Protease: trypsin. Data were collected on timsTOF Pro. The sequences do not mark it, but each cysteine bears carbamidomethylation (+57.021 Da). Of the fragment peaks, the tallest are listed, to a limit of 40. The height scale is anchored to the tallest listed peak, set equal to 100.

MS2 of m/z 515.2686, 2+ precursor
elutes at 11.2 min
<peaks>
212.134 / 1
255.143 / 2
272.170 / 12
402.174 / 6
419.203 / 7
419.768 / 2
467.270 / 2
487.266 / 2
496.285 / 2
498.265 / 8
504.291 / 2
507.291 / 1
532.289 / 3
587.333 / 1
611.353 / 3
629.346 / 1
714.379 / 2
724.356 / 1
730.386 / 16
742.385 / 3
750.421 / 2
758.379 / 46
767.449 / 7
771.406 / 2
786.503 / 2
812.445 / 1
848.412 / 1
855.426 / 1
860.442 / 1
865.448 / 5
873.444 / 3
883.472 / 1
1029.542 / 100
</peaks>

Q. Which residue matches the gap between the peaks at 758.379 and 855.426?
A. Difference 97.047, in line with proline (P) (residue mass 97.053).

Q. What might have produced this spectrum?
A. {"FDRLPEPR": "good"}

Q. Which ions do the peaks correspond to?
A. y2-NH3 (255.143) | y2 (272.170) | b3-NH3 (402.174) | b3 (419.203) | int. RLPE (496.285) | y4 (498.265) | a4 (504.291) | b4 (532.289) | y5 (611.353) | b5 (629.346) | a6 (730.386) | y6-NH3 (750.421) | b6 (758.379) | y6 (767.449) | b7 (855.426) | y7-NH3 (865.448) | precursor (1029.542)

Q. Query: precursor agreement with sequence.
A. Theoretical m/z 515.2774; mass error -17.2 ppm.

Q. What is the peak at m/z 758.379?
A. m/z 758.379, ion b6, the first 6 residues (FDRLPE), charge 1+.

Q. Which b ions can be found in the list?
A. b3, b4, b5, b6 and b7.

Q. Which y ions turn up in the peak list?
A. y2, y4, y5 and y6.